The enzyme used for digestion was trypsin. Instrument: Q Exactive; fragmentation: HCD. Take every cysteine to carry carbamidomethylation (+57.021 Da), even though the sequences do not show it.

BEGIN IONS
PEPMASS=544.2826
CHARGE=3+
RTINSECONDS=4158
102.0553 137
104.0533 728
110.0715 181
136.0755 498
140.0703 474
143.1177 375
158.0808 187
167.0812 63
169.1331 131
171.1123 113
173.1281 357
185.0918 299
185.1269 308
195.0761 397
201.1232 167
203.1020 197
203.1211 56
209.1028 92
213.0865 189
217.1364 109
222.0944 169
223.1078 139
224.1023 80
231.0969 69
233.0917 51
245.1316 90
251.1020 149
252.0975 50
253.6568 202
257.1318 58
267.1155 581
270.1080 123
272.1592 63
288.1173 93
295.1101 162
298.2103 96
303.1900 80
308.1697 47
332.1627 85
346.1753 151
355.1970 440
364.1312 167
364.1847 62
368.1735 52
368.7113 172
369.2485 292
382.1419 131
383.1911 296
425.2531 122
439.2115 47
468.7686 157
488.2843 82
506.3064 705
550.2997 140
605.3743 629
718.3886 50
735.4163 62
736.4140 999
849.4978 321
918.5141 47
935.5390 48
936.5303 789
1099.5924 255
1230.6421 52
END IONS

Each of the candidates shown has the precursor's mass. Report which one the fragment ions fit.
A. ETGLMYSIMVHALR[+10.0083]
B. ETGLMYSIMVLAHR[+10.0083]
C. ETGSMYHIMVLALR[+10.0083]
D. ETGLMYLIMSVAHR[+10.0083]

The answer is A. The b and y ions that match come to 18 for A, 16 for B, 5 for C and 8 for D.

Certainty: 99%
Marked peaks: y1 at 185.1269 | y2 at 298.2103 | y3 at 369.2485 | y4 at 506.3064 | y4++ at 253.6568 | y5 at 605.3743 | y5++ at 303.1900 | y6 at 736.4140 | y6++ at 368.7113 | y7 at 849.4978 | y7++ at 425.2531 | y8 at 936.5303 | y8++ at 468.7686 | y9 at 1099.5924 | y9++ at 550.2997 | y10 at 1230.6421 | b2 at 231.0969 | b3 at 288.1173 | y8-H2O at 918.5141 | b2-H2O at 213.0865 | b3-H2O at 270.1080 | b4-H2O at 383.1911 | a1 at 102.0553 | a2 at 203.1020 | int(GL-CO) at 143.1177 | int(GL) at 171.1123 | int(SI-CO) at 173.1281 | int(SI) at 201.1232 | int(HA) at 209.1028 | int(LM-CO) at 217.1364 | int(YS-CO) at 223.1078 | int(YS-H2O) at 233.0917 | int(LM) at 245.1316 | int(YS) at 251.1020 | int(MY-CO) at 267.1155 | int(TGL) at 272.1592 | int(MY) at 295.1101 | int(VHA) at 308.1697 | int(SIM) at 332.1627 | int(YSI-H2O) at 346.1753 | int(MYS-H2O) at 364.1312 | int(YSI) at 364.1847 | int(MVH) at 368.1735 | int(MYS) at 382.1419 | int(MVHA) at 439.2115 | immonium M at 104.0533 | immonium H at 110.0715 | immonium Y at 136.0755